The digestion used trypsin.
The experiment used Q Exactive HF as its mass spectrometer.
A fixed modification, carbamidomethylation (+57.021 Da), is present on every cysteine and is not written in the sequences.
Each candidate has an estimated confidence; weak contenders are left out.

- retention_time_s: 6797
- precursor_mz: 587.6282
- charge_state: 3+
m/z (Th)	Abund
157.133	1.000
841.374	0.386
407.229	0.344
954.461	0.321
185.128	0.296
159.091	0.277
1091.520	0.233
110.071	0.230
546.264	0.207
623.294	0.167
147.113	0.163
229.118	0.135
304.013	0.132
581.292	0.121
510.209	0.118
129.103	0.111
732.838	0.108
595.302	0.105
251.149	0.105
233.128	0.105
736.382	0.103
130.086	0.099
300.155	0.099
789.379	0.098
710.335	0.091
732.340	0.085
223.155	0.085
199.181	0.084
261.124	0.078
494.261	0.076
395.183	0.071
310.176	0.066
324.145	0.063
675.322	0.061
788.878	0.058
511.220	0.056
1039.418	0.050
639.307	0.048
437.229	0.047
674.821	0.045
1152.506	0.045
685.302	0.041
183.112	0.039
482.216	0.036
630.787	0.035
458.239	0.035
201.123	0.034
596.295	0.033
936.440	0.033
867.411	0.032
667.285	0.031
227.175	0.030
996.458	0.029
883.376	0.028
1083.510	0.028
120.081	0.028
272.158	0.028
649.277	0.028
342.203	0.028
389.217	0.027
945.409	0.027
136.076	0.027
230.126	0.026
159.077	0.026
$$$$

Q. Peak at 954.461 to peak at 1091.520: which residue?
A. A residue mass of 137.059, that of histidine (H), matches the observed gap of 137.059.

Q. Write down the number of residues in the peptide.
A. It has 15 residues.

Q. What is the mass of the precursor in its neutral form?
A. It comes to 1759.863 Da, via (m/z − 1.00728) × 3.

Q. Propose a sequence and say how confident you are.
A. ALLDAWHIMESSPYK [99%]

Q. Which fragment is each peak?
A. 147.113 [y1]; 310.176 [y2]; 407.229 [y3]; 494.261 [y4]; 581.292 [y5]; 710.335 [y6]; 841.374 [y7]; 954.461 [y8]; 1091.520 [y9]; 546.264 [y9++]; 639.307 [y10++]; 674.821 [y11++]; 732.340 [y12++]; 788.878 [y13++]; 185.128 [b2]; 129.103 [y1-H2O]; 130.086 [y1-NH3]; 389.217 [y3-H2O]; 630.787 [y10-NH3++]; 157.133 [a2]; 199.181 [int. LL-CO]; 201.123 [int. LD-CO]; 223.155 [int. HI-CO]; 227.175 [int. LL]; 229.118 [int. LD]; 233.128 [int. PY-CO]; 251.149 [int. HI]; 261.124 [int. PY]; 300.155 [int. LDA]; 324.145 [int. WH]; 342.203 [int. LLD]; 395.183 [int. AWH]; 437.229 [int. WHI]; 510.209 [int. DAWH]; 110.071 [imm(H)]; 136.076 [imm(Y)]; 159.091 [imm(W)]; 675.322 [y11++ isotope]; 732.838 [y12++ isotope]; 789.379 [y13++ isotope]